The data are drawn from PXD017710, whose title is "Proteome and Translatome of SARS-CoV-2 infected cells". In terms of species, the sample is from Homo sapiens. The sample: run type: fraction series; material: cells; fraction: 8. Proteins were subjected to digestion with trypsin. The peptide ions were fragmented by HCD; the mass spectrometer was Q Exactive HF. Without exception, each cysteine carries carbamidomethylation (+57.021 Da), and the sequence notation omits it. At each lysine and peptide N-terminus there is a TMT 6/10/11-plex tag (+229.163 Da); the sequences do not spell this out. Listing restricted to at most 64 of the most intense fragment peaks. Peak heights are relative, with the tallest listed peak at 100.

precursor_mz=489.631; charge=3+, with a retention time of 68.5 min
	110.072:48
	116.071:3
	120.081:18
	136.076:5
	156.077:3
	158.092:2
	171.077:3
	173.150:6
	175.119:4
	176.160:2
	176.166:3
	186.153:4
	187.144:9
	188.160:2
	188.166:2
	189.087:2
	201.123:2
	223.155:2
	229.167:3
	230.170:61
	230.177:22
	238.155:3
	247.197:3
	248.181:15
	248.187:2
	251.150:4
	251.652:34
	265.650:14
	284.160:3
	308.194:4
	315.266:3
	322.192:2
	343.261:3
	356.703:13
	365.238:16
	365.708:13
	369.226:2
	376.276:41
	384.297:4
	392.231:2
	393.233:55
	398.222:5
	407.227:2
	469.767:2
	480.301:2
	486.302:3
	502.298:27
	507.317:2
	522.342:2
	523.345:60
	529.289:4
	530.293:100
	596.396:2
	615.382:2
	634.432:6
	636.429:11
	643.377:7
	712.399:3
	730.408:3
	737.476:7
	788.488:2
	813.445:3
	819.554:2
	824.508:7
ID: YHISTIFK
Confidence in the match: very high
Modified residues: only the fixed ones | Monoisotopic mass: 1465.8699 Da | Bond coverage: 7 of 7 | Taxon: Homo sapiens
Explained peaks: Imm-H 110.072, Imm-F 120.081, Imm-Y 136.076, internal ST-H2O 171.077, internal ST 189.087, internal IS 201.123, internal HI-CO 223.155, whole tag 230.170, internal HI 251.150, b2++ 265.650, b3++ 322.192, b4-H2O++ 356.703, a1 365.238, b4++ 365.708, y1 376.276, b1 393.233, b5-H2O++ 407.227, a2 502.298, y2 523.345, b2 530.293, a3 615.382, y3 636.429, b3 643.377, b4-H2O 712.399, b4 730.408, y4 737.476, b5-H2O 813.445, y5 824.508